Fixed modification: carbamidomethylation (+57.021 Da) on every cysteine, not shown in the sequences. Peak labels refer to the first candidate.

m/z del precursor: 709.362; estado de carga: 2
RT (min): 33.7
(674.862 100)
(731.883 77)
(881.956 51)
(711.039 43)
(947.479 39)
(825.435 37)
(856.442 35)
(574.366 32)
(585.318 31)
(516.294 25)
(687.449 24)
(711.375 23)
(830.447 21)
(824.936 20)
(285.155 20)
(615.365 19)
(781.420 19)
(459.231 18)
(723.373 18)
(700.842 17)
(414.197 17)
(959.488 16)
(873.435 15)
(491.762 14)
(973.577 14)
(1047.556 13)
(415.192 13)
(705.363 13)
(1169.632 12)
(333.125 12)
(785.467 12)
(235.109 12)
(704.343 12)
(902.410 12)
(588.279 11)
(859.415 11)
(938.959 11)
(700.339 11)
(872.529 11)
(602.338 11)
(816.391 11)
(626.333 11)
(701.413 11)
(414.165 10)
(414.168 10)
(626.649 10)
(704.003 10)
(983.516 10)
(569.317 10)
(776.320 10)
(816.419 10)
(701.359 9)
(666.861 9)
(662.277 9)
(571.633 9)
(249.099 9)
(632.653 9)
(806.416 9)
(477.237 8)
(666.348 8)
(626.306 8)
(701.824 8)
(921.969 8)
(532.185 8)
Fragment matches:
249.10  b2+
459.23  b4+
585.32  y10++
588.28  b5+
602.34  y5+
700.84  p-NH3++
701.41  y6+
816.39  b7+
830.45  y7+
959.49  y8+
1169.63  y10+
Candidate: [Gln->pyro-Glu]-QHPIEEVGAWLR
Confidence: probable
Calculated monoisotopic mass: 1416.7150 Da
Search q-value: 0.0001
Precursor neutral mass: 1416.709 Da
Residues the ladder does not order: Q1-H2, P3-I4, G8-R12

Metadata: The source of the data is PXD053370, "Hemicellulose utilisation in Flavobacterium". Organism: Flavobacterium sp. F52. Conditions of this sample: material: whole cells; medium: minimal A medium with glucose. The enzyme used for digestion was trypsin. Data were collected on Orbitrap Fusion.